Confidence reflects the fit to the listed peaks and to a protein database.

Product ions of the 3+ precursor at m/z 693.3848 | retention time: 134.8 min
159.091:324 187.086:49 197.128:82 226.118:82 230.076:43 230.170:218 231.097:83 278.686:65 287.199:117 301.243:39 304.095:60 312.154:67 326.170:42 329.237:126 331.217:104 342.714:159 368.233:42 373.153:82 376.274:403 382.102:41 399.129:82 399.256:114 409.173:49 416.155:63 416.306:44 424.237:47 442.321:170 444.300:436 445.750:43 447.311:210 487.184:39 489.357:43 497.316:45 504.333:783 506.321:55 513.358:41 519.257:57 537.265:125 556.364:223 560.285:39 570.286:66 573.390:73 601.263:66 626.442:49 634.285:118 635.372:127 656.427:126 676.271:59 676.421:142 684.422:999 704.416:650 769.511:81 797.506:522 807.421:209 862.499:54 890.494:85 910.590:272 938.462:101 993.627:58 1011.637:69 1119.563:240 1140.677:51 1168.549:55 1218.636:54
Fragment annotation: 376.274 y1, 447.311 y2, 504.333 y3, 635.372 y4, 807.421 y6, 938.462 y7, 1168.549 y9, 329.237 b1, 442.321 b2, 556.364 b3, 684.422 b4, 797.506 b5, 910.590 b6, 1011.637 b7, 1140.677 b8, 993.627 b7-H2O, 301.243 a1, 656.427 a4, 769.511 a5, 231.097 int. TE, 304.095 int. MDG, 230.170 whole tag
Peptide candidates:
* [+229.1629]-VINQILTEMDGMGAK[+229.1629], probability 99%
Mods: a TMT 6/10/11-plex tag on the N-terminus and a TMT 6/10/11-plex tag on K15
Molecular formula: C84[13C]8H158N20[15N]2O27S2
Precursor error: +0.4 ppm
Cleavages seen: 13 of 14
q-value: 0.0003
Measured neutral mass: 2077.133 Da

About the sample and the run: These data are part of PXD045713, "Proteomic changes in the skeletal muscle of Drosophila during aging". The sample was obtained from Drosophila melanogaster. Experimental condition: run type: fraction series; strain: w1118; material: thorax (skeletal muscle), male; mixed conditions: age 1 week and 8 weeks; fraction: 4. Proteolysis: trypsin. Peptides were fragmented with HCD and the spectra were recorded on Orbitrap Fusion.